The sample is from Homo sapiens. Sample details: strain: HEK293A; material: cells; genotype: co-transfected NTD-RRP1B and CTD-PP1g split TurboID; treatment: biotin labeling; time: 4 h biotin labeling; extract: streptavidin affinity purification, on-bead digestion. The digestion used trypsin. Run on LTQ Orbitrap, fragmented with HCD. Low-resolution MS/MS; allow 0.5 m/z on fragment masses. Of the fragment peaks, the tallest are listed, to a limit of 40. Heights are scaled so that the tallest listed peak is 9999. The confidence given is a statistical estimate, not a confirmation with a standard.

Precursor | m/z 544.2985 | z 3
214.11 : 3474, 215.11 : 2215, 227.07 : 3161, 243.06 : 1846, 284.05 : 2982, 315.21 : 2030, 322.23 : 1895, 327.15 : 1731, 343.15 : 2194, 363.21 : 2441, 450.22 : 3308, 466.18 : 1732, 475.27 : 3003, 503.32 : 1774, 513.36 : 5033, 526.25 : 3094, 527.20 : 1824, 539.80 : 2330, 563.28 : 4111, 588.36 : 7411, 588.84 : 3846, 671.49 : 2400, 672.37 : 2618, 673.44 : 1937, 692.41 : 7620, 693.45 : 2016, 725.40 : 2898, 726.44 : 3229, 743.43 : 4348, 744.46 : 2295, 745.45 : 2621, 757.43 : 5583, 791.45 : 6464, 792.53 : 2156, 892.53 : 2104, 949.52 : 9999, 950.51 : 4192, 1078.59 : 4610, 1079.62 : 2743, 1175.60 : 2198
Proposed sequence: GGVLEPEGTVEIKFR
Reliability: 99%
Mods: none | Molecular formula: C73H119N19O23 | Monoisotopic mass: 1629.8726 Da | Error: +0.6 ppm | Share of listed intensity explained: 53% | Cleavages seen: 11 of 14 | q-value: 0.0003 | Protein's organism: Homo sapiens | Measured neutral mass: 1629.874 Da | Residues whose order the peaks leave open: G1-V3, F14-R15
Peak annotations: b(3) at 214.11; y(2) at 322.23; b(4) at 327.15; y(3) at 450.22; y(8)^2 at 475.27; y(9)^2 at 539.80; y(4) at 563.28; y(10)^2 at 588.36; y(5) at 692.41; y(5) 13C at 693.45; y(6) at 791.45; y(6) 13C at 792.53; y(7) at 892.53; y(8) at 949.52; y(8) 13C at 950.51; y(9) at 1078.59; y(9) 13C at 1079.62; y(10) at 1175.60